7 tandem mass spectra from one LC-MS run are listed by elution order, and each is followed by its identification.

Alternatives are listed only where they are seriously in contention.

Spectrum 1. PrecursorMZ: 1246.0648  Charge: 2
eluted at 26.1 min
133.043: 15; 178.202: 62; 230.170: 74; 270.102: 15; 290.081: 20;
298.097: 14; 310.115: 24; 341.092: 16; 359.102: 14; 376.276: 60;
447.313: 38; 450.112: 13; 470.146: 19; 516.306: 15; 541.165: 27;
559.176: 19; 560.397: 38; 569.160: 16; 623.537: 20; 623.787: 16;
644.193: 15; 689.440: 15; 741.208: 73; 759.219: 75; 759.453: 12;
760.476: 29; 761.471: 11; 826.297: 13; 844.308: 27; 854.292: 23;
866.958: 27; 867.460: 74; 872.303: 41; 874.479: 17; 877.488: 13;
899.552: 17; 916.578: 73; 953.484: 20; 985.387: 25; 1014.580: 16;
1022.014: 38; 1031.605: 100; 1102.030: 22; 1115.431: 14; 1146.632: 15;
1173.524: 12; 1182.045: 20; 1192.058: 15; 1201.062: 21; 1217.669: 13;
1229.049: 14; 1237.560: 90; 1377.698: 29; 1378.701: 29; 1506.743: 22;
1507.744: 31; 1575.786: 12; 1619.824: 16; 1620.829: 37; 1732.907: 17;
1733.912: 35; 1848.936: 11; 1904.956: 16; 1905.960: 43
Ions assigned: 133.043 = imm C(cam), 230.170 = whole tag, 270.102 = internal C(cam)H-28, 290.081 = b2, 298.097 = internal C(cam)H, 310.115 = internal HGD, 376.276 = y1, 447.313 = y2, 450.112 = b3, 470.146 = internal C(cam)HGD, 560.397 = y3, 569.160 = b4-18, 644.193 = b5, 689.440 = y4, 741.208 = b6-18, 759.219 = b6, 760.476 = y5, 844.308 = a7, 854.292 = b7-18, 866.958 = y13^2, 872.303 = b7, 899.552 = y6-17, 916.578 = y6, 985.387 = b8, 1014.580 = y7-17, 1031.605 = y7, 1146.632 = y8, 1217.669 = y9, 1237.560 = parent-17^2, 1377.698 = y10, 1378.701 = y10 13C, 1506.743 = y11, 1507.744 = y11 13C, 1619.824 = y12, 1732.907 = y13, 1733.912 = y13 13C, 1904.956 = y15
Possible sequences:
1. EC(cam)C(cam)HGDLLEC(cam)ADDRAELAK(tmt) | 0.99

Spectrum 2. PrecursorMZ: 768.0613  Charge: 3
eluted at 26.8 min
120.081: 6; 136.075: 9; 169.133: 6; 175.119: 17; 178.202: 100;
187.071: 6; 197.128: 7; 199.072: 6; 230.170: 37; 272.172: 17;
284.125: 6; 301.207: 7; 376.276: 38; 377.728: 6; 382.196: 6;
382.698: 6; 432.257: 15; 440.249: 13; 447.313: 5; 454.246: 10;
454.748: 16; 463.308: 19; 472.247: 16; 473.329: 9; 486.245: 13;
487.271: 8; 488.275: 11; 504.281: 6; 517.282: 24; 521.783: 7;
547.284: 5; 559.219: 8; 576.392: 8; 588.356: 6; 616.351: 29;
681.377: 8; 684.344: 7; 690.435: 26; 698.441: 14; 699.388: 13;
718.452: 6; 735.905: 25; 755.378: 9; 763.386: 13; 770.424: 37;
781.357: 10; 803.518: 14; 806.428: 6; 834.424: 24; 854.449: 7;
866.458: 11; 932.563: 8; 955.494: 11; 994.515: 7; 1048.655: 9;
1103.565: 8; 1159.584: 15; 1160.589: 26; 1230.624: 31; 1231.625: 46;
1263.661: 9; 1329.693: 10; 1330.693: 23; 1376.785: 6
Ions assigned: 120.081 = imm F, 175.119 = y1, 230.170 = whole tag, 301.207 = b1, 432.257 = y4, 486.245 = b7^2, 517.282 = b3, 547.284 = y5, 588.356 = a4, 616.351 = b4, 684.344 = y6, 699.388 = b5-64, 755.378 = y7, 763.386 = b5, 770.424 = b6-64, 806.428 = a6, 834.424 = b6, 854.449 = y8, 955.494 = y9, 1159.584 = y11, 1160.589 = y11 13C, 1230.624 = y12, 1231.625 = y12 13C, 1329.693 = y13, 1330.693 = y13 13C
Possible sequences:
1. (tmt)-ATDVM(ox)AHVAGFTVAHDVSAR via the M+2 peak | 0.99

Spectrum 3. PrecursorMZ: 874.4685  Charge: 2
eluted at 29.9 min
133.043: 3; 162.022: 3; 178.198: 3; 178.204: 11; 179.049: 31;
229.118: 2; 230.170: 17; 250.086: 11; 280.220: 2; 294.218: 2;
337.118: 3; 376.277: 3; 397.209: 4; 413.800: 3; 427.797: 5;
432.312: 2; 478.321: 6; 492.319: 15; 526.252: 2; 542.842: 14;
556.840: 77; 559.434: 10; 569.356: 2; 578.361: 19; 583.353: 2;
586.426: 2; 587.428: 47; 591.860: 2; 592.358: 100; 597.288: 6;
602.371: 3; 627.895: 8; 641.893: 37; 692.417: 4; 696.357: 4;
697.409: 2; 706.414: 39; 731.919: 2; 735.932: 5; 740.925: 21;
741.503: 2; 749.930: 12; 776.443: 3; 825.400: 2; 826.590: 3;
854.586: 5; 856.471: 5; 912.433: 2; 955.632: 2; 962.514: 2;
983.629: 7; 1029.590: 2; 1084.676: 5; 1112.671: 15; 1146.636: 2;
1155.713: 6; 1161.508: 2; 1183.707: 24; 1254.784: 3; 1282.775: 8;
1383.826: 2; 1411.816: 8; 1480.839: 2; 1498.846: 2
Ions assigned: 133.043 = imm C(cam), 179.049 = y1, 229.118 = internal VE, 230.170 = whole tag, 250.086 = y2, 337.118 = y3, 397.209 = internal PGLE, 526.252 = internal PGLEE, 556.840 = b6^2, 559.434 = a1, 583.353 = b7-18^2, 587.428 = b1, 592.358 = b7^2, 597.288 = internal PGLEEA, 641.893 = b8^2, 697.409 = b9-18^2, 706.414 = b9^2, 740.925 = b10-18^2, 741.503 = b3, 749.930 = b10^2, 776.443 = b11-18^2, 826.590 = a4, 854.586 = b4, 955.632 = a5, 983.629 = b5, 1084.676 = a6, 1112.671 = b6, 1155.713 = a7, 1161.508 = y11, 1183.707 = b7, 1254.784 = a8, 1282.775 = b8, 1383.826 = a9, 1411.816 = b9, 1480.839 = b10-18, 1498.846 = b10
Possible sequences:
1. (tmt)-K(tmt)PGLEEAVESAC(cam) | 0.99

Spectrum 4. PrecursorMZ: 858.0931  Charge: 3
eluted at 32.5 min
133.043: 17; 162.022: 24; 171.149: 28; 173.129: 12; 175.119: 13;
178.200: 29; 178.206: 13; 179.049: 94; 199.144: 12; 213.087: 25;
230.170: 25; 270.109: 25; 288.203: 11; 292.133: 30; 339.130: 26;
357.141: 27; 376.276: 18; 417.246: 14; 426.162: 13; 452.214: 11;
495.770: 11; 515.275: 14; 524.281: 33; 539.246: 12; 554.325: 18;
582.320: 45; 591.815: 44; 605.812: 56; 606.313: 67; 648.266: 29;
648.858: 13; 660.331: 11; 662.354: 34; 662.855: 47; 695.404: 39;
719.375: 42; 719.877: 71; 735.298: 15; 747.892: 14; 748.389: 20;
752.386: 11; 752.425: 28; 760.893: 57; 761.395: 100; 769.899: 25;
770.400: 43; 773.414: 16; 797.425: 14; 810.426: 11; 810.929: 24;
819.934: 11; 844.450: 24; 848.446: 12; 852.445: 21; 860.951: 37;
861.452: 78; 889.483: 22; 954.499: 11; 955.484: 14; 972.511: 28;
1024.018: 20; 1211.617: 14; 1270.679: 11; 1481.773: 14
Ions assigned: 133.043 = imm C(cam), 179.049 = y1, 213.087 = internal PD, 230.170 = whole tag, 270.109 = internal PDG, 292.133 = y2, 357.141 = internal SPDG, 495.770 = b7^2, 515.275 = b8-18^2, 524.281 = b8^2, 554.325 = a3, 582.320 = b3, 605.812 = b9^2, 606.313 = b9^2 13C, 648.266 = y6, 662.354 = b10^2, 662.855 = b10^2 13C, 695.404 = b4, 719.375 = b11^2, 719.877 = b11^2 13C, 735.298 = y7, 752.425 = b5, 760.893 = b12-18^2, 761.395 = b12-18^2 13C, 769.899 = b12^2, 770.400 = b12^2 13C, 810.426 = b13-18^2, 860.951 = b14-18^2, 861.452 = b14-17^2, 889.483 = b6, 954.499 = b16-17^2
Possible sequences:
1. (tmt)-TNHIGHTGYLNTVTVSPDGSLC(cam) | 0.99

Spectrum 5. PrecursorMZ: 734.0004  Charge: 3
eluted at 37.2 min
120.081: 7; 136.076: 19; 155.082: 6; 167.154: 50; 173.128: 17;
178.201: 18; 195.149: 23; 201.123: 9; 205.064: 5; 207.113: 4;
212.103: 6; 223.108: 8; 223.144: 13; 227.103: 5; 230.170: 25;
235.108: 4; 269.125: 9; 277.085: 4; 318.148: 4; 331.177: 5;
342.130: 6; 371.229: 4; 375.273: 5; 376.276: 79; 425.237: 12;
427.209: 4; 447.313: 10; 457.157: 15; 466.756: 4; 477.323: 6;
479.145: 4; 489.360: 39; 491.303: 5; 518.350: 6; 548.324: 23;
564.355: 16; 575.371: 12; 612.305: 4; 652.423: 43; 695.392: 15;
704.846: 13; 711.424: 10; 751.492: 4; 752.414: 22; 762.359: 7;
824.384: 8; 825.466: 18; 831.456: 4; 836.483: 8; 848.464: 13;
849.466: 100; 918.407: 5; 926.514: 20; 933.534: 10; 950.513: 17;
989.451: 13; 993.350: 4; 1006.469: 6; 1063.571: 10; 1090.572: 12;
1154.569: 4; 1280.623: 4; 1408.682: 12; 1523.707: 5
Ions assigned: 136.076 = imm Y, 223.108 = a2, 230.170 = whole tag, 342.130 = internal DPE, 376.276 = y1, 457.157 = internal DPED, 479.145 = internal M(ox)ESD, 489.360 = y2, 652.423 = y3, 751.492 = y4, 993.350 = b8
Possible sequences:
1. SYTYM(ox)ESDPEDDVYLK(tmt) | 0.85

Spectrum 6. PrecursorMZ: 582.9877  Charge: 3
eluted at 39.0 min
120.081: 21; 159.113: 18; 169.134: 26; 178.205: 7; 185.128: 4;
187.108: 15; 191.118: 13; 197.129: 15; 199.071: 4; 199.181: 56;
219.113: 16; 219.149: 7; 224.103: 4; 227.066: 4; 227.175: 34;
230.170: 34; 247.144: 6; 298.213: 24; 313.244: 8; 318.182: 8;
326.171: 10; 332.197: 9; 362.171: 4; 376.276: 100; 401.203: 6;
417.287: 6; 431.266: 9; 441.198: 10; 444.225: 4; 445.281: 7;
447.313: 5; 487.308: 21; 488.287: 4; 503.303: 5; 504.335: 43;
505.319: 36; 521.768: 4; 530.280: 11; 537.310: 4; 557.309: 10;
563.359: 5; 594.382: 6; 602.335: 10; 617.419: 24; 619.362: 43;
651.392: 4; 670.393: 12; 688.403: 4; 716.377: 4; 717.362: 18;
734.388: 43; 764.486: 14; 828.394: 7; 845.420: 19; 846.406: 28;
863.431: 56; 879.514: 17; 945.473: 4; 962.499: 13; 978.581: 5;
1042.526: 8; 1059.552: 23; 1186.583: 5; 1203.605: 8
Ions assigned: 120.081 = imm F, 169.134 = internal PV-28, 185.128 = internal IA, 191.118 = internal AF-28, 197.129 = internal PV, 199.181 = a2, 219.113 = internal AF, 219.149 = internal FV-28, 227.175 = b2, 230.170 = whole tag, 247.144 = internal FV, 298.213 = b3, 318.182 = internal AFV, 326.171 = internal PVE, 332.197 = internal IAF, 376.276 = y1, 417.287 = a4, 431.266 = internal IAFV, 441.198 = internal PVED, 445.281 = b4, 487.308 = y2-18, 488.287 = y2-17, 505.319 = y2, 521.768 = y7-17^2, 530.280 = y7^2, 602.335 = y3-17, 619.362 = y3, 670.393 = b7-18, 688.403 = b7, 716.377 = y4-18, 717.362 = y4-17, 734.388 = y4, 845.420 = y5-18, 846.406 = y5-17, 863.431 = y5, 945.473 = y6-17, 962.499 = y6, 1042.526 = y7-17, 1059.552 = y7, 1186.583 = y9-17, 1203.605 = y9
Possible sequences:
1. IIAFVGSPVEDNEK(tmt) | 0.99

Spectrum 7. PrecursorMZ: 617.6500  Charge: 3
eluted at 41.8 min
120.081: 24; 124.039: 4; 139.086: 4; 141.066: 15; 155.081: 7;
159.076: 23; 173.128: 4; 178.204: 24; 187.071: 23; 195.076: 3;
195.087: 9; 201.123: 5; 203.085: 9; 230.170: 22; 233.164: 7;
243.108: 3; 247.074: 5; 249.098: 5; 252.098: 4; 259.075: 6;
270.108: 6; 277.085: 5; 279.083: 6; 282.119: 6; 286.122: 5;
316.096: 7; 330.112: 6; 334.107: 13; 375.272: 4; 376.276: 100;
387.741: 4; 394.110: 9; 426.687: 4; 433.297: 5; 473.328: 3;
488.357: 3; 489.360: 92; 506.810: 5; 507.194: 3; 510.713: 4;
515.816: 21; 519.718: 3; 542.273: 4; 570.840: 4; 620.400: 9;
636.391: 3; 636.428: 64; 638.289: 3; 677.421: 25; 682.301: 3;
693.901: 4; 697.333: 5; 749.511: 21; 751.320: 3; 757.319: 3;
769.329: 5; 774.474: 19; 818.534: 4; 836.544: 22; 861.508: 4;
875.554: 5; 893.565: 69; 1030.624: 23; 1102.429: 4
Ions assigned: 120.081 = imm F, 159.076 = a2, 173.128 = internal SL-28, 187.071 = b2, 195.087 = internal HG, 201.123 = internal SL, 230.170 = whole tag, 247.074 = internal MD, 259.075 = internal EM(ox)-18, 270.108 = b3-64, 277.085 = internal EM(ox), 279.083 = internal M(ox)M, 282.119 = internal HGS, 316.096 = b3-18, 334.107 = b3, 376.276 = y1, 394.110 = internal M(ox)MD, 489.360 = y2, 506.810 = y7-18^2, 507.194 = internal M(ox)MDL, 515.816 = y7^2, 570.840 = y8-18^2, 636.391 = y9^2, 636.428 = y3, 693.901 = y10^2, 749.511 = y4, 757.319 = b7-64, 818.534 = y5-18, 836.544 = y5, 875.554 = y6-18, 893.565 = y6, 1030.624 = y7, 1102.429 = b10
Possible sequences:
1. GEM(ox)MDLQHGSLFLK(tmt) | 0.98

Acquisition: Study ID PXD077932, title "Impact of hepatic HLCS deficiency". The sample derives from Mus musculus. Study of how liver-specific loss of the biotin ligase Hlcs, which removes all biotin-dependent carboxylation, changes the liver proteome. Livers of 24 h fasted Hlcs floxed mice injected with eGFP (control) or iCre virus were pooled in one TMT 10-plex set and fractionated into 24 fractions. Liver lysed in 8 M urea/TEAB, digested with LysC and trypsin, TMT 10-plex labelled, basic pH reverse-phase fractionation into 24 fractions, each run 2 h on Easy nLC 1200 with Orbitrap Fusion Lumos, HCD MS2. Sample conditions: run type: fraction series; material: liver; genotype: Hlcs floxed; time: 24 h fasted; tmt mix: eGFP-injected control and iCre-injected Hlcs liver knockout; fraction: 1. Digestion: trypsin. Run on Orbitrap Fusion Lumos, fragmented with HCD.